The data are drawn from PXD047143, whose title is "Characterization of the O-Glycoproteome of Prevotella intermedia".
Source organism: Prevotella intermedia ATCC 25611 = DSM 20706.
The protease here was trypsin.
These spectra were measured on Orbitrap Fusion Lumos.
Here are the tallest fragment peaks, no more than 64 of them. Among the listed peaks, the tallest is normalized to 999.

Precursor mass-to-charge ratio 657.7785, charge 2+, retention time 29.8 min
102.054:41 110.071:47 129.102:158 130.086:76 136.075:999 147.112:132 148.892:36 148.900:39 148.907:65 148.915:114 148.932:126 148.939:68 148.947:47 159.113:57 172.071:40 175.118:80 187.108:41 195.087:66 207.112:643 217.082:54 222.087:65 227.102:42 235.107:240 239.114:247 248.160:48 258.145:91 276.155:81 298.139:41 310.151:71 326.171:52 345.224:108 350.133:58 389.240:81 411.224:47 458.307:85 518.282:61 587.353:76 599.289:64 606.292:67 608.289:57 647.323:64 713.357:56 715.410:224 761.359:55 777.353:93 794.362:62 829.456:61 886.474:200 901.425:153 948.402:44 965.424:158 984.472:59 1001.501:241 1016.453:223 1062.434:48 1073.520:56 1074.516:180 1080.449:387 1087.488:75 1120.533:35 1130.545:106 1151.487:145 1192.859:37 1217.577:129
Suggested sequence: YAN(+0.98)GNM(+15.99)EELEK [0.99]
Modified residues: deamidation on N3 and oxidation on M6
Elemental formula: C54H83N13O23S
Monoisotopic mass: 1313.5445 Da
Precursor error: -1.6 ppm
Taxon: Prevotella intermedia
Precursor neutral mass: 1313.542 Da
Order not shown by the fragments: G4-N5
Assigned peaks: 136.075 imm Y | 207.112 a2 | 1080.449 y9 | 235.107 b2 | 1016.453 y9-CH4SO | 129.102 y1-H2O | 965.424 y8 | 901.425 y8-CH4SO | 1151.487 y10 | 147.112 y1 | 258.145 y2-H2O | 276.155 y2 | 389.240 y3 | 130.086 y1-NH3 | 1087.488 y10-CH4SO | 647.323 y5 | 794.362 y6 | 518.282 y4 | 350.133 b3 | 1062.434 y9-H2O | 948.402 y8-NH3 | 102.054 imm E | 172.071 int GN